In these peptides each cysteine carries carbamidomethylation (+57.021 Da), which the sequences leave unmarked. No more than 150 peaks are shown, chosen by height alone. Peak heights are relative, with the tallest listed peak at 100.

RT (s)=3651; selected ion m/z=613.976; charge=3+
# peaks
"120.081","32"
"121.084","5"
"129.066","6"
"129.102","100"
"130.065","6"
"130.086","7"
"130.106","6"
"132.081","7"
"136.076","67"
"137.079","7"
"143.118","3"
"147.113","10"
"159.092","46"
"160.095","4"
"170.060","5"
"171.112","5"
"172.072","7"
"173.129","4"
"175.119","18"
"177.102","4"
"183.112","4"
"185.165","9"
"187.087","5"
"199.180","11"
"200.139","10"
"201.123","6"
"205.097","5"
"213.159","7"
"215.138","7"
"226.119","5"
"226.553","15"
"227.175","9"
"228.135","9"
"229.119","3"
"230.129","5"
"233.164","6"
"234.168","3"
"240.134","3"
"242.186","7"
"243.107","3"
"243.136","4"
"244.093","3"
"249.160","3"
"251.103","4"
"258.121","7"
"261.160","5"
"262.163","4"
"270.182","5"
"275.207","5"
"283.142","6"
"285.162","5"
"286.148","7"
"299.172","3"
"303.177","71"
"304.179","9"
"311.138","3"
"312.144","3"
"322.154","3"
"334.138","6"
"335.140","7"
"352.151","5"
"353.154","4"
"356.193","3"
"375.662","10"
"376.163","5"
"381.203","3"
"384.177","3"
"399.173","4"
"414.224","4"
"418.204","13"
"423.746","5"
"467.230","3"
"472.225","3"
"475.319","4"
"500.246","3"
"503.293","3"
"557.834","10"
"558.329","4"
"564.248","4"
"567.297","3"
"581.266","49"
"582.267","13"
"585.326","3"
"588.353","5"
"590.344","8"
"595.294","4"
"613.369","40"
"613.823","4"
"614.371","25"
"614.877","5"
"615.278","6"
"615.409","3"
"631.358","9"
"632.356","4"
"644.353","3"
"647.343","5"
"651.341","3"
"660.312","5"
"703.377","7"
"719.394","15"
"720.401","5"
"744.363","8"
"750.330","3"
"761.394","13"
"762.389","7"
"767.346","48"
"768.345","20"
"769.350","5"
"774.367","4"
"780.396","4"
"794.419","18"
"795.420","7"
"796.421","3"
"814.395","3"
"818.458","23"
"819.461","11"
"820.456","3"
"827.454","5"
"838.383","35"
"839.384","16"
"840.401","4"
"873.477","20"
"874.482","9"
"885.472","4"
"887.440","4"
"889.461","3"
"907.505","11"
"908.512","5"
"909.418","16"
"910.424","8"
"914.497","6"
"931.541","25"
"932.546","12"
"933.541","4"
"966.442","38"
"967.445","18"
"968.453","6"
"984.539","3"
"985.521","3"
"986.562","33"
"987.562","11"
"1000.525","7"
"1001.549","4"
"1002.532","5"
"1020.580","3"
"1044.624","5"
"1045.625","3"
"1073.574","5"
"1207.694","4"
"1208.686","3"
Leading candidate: YKNLAGNLGAAWYDQR
Assignment confidence: 99%
Chemical formula: C83H122N24O24 | Calculated mass: 1838.9064 Da | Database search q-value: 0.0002 | Precursor neutral mass: 1838.906 Da | Order taken from the database: Y1-N7
Fragment ions:
303.177 → y2
136.076 → immonium Y
581.266 → y4
767.346 → y5
159.092 → immonium W
966.442 → y8
838.383 → y6
768.345 → y5 M+1
967.445 → y8 M+1
175.119 → y1
909.418 → y7
839.384 → y6 M+1
582.267 → y4 M+1
761.394 → b7
418.204 → y3
375.662 → y5-NH3++
228.135 → internal-NL
304.179 → y2 M+1
910.424 → y7 M+1
744.363 → b7-NH3
286.148 → y2-NH3
258.121 → internal-AW
137.079 → immonium Y M+1
172.072 → internal-GN
129.066 → internal-AG
968.453 → y8 M+2
230.129 → internal-AW-CO
1002.532 → b10
769.350 → y5 M+2
1073.574 → b11
171.112 → internal-LG
376.163 → y5-NH3++ M+1
160.095 → immonium W M+1
143.118 → internal-LG-CO
384.177 → y5++
381.203 → b7++
244.093 → internal-DQ
243.107 → internal-AGN
299.172 → internal-NLA
356.193 → internal-NLAG
Probable co-eluting peptide: AKGFVQYIIVEDSIKK [z=3] - y1 147.113, b2 200.139, y2 275.207, y4 475.319, b6 631.358, y6 719.394, b7 794.419, y7 818.458, b8 907.505, y8 931.541, b9 1020.580, y9 1044.624, y10 1207.694

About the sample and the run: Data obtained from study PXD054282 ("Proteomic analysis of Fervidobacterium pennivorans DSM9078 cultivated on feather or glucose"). Taxon: Fervidobacterium pennivorans DSM 9078. Sample details: strain: DSM 9078; genome: CP003260. Digestion of the proteins employed trypsin. Data were collected on Orbitrap Exploris 480.